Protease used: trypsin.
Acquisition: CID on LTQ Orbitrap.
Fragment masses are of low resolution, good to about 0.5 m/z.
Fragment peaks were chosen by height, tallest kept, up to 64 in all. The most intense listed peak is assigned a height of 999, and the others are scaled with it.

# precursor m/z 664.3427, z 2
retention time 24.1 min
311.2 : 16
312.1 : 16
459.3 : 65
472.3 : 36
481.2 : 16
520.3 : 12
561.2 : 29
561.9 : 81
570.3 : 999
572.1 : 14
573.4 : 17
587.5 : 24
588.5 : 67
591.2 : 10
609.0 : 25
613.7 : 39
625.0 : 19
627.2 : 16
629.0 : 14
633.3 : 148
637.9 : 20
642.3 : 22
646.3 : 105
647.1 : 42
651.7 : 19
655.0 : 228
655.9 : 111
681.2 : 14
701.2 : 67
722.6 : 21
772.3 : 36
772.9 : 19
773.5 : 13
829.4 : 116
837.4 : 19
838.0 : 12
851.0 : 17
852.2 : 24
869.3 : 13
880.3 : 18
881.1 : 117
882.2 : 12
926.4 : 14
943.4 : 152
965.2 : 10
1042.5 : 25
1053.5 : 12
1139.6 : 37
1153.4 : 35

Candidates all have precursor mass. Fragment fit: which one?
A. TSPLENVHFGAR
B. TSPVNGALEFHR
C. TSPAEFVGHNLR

Option B: TSPVNGALEFHR. Matches among the b and y ions: 7 for A, 15 for B and 8 for C.

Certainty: almost certain
Interpreted peaks:
ion	m/z
y3	459.3
y8++	472.3
y10++	570.3
y4	588.5
y11++	613.7
precursor-H2O++	655.0
y5	701.2
y6	772.3
y7	829.4
b9-NH3	852.2
y8	943.4
y9	1042.5
y10	1139.6
b11	1153.4